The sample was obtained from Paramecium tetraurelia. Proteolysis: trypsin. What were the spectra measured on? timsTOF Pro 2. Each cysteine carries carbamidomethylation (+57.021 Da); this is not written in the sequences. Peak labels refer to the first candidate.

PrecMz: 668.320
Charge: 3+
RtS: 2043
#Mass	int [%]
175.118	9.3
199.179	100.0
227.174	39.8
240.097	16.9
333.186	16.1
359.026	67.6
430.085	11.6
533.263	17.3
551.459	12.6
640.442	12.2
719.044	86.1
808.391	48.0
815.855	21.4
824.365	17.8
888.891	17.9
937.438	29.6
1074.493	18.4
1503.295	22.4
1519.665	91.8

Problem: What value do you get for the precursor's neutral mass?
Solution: M = (m/z − 1.00728) × 3 = 2001.938 Da.

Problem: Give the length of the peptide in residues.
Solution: It has 17 residues.

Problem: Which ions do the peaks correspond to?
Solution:
199.179: a2
1519.665: y13
808.391: y7
227.174: b2
937.438: y8
815.855: y14-NH3++
1074.493: y9
888.891: y15++
824.365: y14++
533.263: y5
333.186: y3
175.118: y1

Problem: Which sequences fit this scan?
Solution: LLEQSQETHEFQAETGR (high)

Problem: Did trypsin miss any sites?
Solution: None present.

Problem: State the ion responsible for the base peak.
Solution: The peak at m/z 199.179 is the ion a2, which here means the first 2 residues (LL), charge 1+, minus CO.

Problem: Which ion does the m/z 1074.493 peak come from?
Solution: The ion y9 gives the peak at m/z 1074.493; it corresponds to the last 9 residues (HEFQAETGR), charge 1+.